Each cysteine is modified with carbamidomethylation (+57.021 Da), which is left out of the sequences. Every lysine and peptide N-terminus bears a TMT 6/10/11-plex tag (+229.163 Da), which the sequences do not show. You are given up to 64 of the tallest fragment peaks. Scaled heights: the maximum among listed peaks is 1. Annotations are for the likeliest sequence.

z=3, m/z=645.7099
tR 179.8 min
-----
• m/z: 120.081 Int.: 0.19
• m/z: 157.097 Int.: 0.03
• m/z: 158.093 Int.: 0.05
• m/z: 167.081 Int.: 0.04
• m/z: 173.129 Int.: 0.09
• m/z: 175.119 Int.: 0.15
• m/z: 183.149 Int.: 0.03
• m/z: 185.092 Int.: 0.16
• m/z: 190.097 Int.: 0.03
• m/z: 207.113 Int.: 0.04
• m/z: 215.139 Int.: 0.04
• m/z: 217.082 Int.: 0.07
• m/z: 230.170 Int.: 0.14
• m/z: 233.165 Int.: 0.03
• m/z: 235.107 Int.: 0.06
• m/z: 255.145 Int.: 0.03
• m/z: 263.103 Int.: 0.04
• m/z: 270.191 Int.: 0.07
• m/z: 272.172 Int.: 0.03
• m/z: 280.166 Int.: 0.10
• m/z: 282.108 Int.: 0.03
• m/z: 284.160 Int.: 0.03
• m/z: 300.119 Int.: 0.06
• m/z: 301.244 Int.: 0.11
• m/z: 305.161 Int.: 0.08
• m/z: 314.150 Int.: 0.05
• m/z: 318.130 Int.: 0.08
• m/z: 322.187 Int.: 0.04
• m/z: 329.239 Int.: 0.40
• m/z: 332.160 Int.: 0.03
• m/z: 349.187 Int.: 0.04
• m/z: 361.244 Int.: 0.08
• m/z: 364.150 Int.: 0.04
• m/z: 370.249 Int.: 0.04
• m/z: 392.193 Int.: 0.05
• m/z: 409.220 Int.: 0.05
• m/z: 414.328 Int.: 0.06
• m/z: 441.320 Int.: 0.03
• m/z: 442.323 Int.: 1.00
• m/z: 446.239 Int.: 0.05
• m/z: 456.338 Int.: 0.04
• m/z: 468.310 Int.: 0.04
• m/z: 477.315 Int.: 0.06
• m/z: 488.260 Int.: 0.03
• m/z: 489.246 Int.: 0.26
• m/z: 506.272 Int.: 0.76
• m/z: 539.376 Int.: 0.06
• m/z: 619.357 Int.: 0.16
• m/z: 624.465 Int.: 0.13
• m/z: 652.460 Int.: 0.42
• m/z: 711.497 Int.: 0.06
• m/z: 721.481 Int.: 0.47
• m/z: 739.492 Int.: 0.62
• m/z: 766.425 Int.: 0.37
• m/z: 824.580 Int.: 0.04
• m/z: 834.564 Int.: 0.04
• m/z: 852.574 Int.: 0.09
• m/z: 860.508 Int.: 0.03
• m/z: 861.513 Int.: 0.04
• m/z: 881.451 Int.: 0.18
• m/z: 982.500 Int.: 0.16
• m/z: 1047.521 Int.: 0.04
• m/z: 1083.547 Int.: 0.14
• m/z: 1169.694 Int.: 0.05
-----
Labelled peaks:
m/z 442.32: b2
m/z 506.27: y4
m/z 739.49: b5
m/z 721.48: b5-H2O
m/z 652.46: b4
m/z 329.24: b1
m/z 766.43: y6
m/z 489.25: y4-NH3
m/z 120.08: immonium F
m/z 881.45: y7
m/z 619.36: y5
m/z 185.09: PS internal
m/z 982.50: y8
m/z 175.12: y1
m/z 1083.55: y9
m/z 230.17: tag ion
m/z 624.47: a4
m/z 301.24: a1
m/z 852.57: b6
m/z 318.13: TTD internal
m/z 305.16: y2-NH3
m/z 217.08: TD internal
m/z 539.38: b3
m/z 235.11: SF internal
m/z 300.12: TTD-H2O internal
m/z 711.50: a5
m/z 414.33: a2
m/z 1169.69: b9
m/z 158.09: y1-NH3
m/z 409.22: y3
m/z 314.15: PSF-H2O internal
m/z 392.19: y3-NH3
m/z 215.14: IT internal
m/z 322.19: y2
m/z 263.10: DF internal
m/z 167.08: PS-H2O internal
m/z 834.56: b6-H2O
m/z 824.58: a6
m/z 364.15: TDF internal
m/z 207.11: SF-CO internal
m/z 488.26: y4-H2O
m/z 157.10: PS-CO internal
m/z 332.16: PSF internal
Proposed sequence: VLPLSITTDFIPSFR
Match confidence: firm
Other contenders: none
Elemental formula: C89[13C]4H148N19[15N]O24
Precursor error: -0.1 ppm
Intensity explained: 88%
Bonds covered: 14 of 14
From protein: Complement C3 (C3, P01024)

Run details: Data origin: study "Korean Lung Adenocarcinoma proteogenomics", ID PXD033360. Organism: Homo sapiens. The sample: material: lung tissue; clinical group: never-smoker lung adenocarcinoma without EGFR or ALK alteration; extract: tryptic peptides, high-pH reversed-phase fraction, global proteome; fraction: 4. Enzymatic digestion was performed using trypsin. Acquisition: HCD on Q Exactive.